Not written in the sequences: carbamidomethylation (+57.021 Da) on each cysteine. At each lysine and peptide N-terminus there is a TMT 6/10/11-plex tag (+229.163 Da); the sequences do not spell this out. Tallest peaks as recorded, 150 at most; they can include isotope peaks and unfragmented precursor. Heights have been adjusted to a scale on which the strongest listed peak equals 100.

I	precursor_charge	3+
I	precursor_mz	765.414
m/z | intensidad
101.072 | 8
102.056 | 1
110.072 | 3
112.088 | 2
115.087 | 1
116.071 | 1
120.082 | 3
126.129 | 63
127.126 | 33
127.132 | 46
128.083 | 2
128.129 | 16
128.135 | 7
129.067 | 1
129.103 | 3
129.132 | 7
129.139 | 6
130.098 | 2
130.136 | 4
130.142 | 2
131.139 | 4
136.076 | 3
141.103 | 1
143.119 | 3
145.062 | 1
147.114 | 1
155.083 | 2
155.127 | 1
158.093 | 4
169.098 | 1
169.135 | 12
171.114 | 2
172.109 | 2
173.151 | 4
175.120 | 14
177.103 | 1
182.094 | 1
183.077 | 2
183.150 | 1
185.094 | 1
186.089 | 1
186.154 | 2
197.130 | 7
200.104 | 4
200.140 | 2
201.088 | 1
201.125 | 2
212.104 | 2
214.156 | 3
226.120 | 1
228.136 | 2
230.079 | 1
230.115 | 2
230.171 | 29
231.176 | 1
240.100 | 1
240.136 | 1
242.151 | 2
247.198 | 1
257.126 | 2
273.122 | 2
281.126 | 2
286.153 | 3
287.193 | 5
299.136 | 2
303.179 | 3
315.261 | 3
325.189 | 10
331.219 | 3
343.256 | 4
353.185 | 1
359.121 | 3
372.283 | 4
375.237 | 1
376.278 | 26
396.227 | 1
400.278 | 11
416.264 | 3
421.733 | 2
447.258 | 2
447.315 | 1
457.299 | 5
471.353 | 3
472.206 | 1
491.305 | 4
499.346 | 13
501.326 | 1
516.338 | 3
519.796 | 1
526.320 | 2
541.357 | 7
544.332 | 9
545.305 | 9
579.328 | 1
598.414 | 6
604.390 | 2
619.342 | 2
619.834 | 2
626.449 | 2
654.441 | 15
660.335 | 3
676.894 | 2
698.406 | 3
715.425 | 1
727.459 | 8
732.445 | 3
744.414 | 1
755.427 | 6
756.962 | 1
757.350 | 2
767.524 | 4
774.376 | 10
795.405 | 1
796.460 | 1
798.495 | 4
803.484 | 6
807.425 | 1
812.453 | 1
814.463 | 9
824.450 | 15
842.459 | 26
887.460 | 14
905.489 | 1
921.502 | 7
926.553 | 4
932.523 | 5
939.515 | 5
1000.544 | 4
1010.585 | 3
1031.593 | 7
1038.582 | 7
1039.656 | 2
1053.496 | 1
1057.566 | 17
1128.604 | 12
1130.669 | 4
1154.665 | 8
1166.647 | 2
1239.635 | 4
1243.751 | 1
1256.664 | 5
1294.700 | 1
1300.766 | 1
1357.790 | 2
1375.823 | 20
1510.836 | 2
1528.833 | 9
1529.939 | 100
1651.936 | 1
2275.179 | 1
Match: INSPGGSPVQAGIINDEIQR
Estimated confidence: very strong
Molecular formula: C95[13C]4H165N28[15N]O33 | Calculated mass: 2293.2229 Da | Source protein: Periplasmic serine protease (ClpP class) (H16_A2575, Q0K8L3) | Residues: 182-201 | Taxon: Cupriavidus necator | Observed mass: 2293.220 Da | Residues whose order the peaks leave open: P4-G5
Fragment assignments: 101.072: immonium Q, 102.056: immonium E, 112.088: immonium R-NH3, 126.129: tag reporter, 127.126: tag reporter, 127.132: tag reporter, 128.129: tag reporter, 128.135: tag reporter, 129.132: tag reporter, 129.139: tag reporter, 130.136: tag reporter, 130.142: tag reporter, 131.139: tag reporter, 158.093: y1-NH3, 175.120: y1, 212.104: int PGG, 230.171: intact tag, 231.176: intact tag isotope, 242.151: int AGI, 257.126: int QAG, 281.126: int NSP-H2O, 286.153: y2-NH3, 299.136: int NSP, 303.179: y2, 315.261: a1, 325.189: int PVQ, 343.256: b1, 359.121: int NDE, 396.227: int PVQA, 416.264: y3, 457.299: b2, 472.206: int INDE, 516.338: a3, 526.320: b3-H2O, 544.332: b3, 545.305: y4, 619.834: y11-H2O²⁺, 660.335: y5, 698.406: b5, 755.427: b6, 757.350: y6-NH3, 774.376: y6, 814.463: a7, 824.450: b7-H2O, 842.459: b7, 887.460: y7, 921.502: b8-H2O, 939.515: b8, 1000.544: y8, 1010.585: a9, 1038.582: b9, 1057.566: y9, 1128.604: y10, 1166.647: b10, 1239.635: y11-NH3, 1256.664: y11, 1294.700: b12

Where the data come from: The sample comes from Cupriavidus necator H16. Sample details: strain: H16; material: cells. Protease used: trypsin. The peptides were measured on Q Exactive. Fragments with a clear isotope pattern were recalculated as singly charged ions.